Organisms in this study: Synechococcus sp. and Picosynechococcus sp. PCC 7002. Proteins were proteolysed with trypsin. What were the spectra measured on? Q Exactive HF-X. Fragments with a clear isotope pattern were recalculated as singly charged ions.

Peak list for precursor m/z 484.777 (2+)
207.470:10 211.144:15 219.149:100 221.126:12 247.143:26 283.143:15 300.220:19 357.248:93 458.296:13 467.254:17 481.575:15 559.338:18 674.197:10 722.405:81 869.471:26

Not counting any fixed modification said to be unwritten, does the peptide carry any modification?
No, there is none to report.

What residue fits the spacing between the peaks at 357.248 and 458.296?
Here the gap is 101.048, a match for threonine (T) with its residue mass of 101.048.

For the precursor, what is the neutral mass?
Neutral mass: 967.539 Da; formula: (m/z − 1.00728) × 2.

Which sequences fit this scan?
* VFYTTPLK, 99%

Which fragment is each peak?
[(357.248, "y3"), (458.296, "y4"), (559.338, "y5"), (722.405, "y6"), (869.471, "y7"), (247.143, "b2"), (219.149, "a2"), (211.144, "int(PL)")]

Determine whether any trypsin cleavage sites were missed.
None present.

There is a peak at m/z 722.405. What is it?
m/z: 722.405 | Ion: y6 | Description: the last 6 residues (YTTPLK), charge 1+

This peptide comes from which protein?
DEAD/DEAH box helicase (L3556_01990, A0ABT6EV69, Candidatus Synechococcus), residues 64 to 71 (not unique: other genes encoding it, 1).

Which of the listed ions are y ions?
y3, y4, y5, y6 and y7.